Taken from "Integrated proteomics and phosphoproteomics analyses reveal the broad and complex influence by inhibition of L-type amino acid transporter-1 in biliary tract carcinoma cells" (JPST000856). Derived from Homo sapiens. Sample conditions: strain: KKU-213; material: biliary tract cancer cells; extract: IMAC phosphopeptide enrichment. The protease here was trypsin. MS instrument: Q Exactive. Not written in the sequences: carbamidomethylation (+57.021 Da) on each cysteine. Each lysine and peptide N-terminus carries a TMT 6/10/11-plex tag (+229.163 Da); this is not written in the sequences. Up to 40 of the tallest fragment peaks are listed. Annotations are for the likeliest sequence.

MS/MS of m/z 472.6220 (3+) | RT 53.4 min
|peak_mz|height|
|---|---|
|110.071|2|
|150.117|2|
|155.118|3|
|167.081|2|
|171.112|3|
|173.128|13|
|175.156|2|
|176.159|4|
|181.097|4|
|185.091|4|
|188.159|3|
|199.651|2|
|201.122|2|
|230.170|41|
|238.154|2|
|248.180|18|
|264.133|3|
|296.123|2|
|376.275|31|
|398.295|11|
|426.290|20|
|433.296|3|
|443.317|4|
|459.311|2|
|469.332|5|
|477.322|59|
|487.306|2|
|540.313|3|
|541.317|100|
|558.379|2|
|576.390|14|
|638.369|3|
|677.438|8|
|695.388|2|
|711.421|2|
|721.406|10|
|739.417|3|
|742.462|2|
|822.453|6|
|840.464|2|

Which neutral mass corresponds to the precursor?
Multiplying (m/z − 1.00728) by 3 gives a neutral mass of 1414.844 Da.

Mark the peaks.
* 376.275 = y1 +K
* 477.322 = y2 +T
* 576.390 = y3 +V
* 677.438 = y4 +T
* 426.290 = b2 +PV
* 541.317 = b3 +D
* 638.369 = b4 +P
* 739.417 = b5 +T
* 840.464 = b6 +T
* 459.311 = y2-H2O
* 558.379 = y3-H2O
* 721.406 = b5-H2O
* 822.453 = b6-H2O
* 398.295 = a2
* 711.421 = a5
* 173.128 = int(TV-CO)
* 201.122 = int(TV)
* 230.170 = cleaved tag

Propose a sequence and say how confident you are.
{"PVDPTTVTK": 0.99}

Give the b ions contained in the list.
b2, b3, b4, b5 and b6.